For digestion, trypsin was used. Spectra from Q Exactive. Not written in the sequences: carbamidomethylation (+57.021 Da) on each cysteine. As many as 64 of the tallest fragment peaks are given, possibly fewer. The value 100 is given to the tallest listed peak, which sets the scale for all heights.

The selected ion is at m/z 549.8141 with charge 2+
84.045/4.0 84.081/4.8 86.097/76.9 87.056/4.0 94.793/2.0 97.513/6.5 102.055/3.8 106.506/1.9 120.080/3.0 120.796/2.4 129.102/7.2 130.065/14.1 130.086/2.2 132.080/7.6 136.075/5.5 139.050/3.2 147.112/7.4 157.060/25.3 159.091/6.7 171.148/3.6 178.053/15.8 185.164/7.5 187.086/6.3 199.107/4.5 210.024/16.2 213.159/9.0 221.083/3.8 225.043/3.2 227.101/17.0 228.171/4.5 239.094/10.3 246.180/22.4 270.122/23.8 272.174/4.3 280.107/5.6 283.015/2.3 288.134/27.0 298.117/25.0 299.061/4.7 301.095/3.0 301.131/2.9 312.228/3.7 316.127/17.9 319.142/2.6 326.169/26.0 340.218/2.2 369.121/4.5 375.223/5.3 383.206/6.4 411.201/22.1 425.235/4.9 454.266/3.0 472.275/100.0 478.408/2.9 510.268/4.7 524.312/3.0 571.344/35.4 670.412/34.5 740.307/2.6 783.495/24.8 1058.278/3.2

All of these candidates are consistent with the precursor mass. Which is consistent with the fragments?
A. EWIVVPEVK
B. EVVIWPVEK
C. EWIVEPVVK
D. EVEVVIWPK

A: EWIVVPEVK.

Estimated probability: 99%
Fragment matches: {"147.112": "y_1", "246.180": "y_2", "375.223": "y_3", "472.275": "y_4", "571.344": "y_5", "670.412": "y_6", "783.495": "y_7", "316.127": "b_2", "129.102": "y_1-H2O", "130.086": "y_1-NH3", "228.171": "y_2-H2O", "454.266": "y_4-H2O", "298.117": "b_2-H2O", "411.201": "b_3-H2O", "510.268": "b_4-H2O", "102.055": "a_1", "288.134": "a_2", "185.164": "internal-IV-CO", "199.107": "internal-PE-CO", "213.159": "internal-IV", "227.101": "internal-PE", "312.228": "internal-IVV", "326.169": "internal-VPE", "425.235": "internal-VVPE", "84.045": "E-H2O immonium", "84.081": "K-NH3 immonium", "86.097": "L/I immonium", "159.091": "W immonium"}